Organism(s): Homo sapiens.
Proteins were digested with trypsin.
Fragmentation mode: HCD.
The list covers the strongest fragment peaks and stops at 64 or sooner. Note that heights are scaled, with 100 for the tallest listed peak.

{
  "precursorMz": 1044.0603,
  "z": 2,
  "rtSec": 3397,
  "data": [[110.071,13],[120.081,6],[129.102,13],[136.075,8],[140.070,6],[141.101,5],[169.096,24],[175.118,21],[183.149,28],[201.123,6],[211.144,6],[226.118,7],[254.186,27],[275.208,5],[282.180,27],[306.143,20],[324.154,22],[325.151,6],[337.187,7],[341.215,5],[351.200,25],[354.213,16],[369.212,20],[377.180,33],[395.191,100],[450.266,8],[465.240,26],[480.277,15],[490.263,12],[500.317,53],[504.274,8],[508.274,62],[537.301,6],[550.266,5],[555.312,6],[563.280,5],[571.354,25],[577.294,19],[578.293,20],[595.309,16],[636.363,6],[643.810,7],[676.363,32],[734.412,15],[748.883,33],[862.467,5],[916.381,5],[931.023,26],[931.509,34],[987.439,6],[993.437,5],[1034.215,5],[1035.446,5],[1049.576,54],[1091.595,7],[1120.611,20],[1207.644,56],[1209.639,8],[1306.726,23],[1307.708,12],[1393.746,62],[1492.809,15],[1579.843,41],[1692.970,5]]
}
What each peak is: 275.208 y2; 500.317 y4; 571.354 y5; 734.412 y6; 1049.576 y9; 1120.611 y10; 1207.644 y11; 1393.746 y13; 1492.809 y14; 1579.843 y15; 140.070 b1; 324.154 b3; 395.191 b4; 508.274 b5; 595.309 b6; 129.102 y1-H2O; 306.143 b3-H2O; 377.180 b4-H2O; 490.263 b5-H2O; 577.294 b6-H2O; 676.363 b7-H2O; 862.467 b9-H2O; 480.277 a5; 141.101 int PA-CO; 169.096 int PA; 201.123 int IS; 226.118 int PQ; 282.180 int PAI; 354.213 int PQK; 369.212 int SPAI; 550.266 int PAFYA; 555.312 int PAISVS; 120.081 immonium F; 136.075 immonium Y
Top hit: (+42.01)-PSPAISVSVSAPAFYAPQKK
P(correct): 0.99
Modified residues: acetylation on the N-terminus; Formula: C97H151N23O28; Share of listed intensity explained: 68%; Backbone bonds with an ion: 13 of 19; Protein's organism: Homo sapiens; Observed mass: 2086.106 Da; Stretches of unproven order: S2-P3, S8-V9, P12-F14, P17-Q18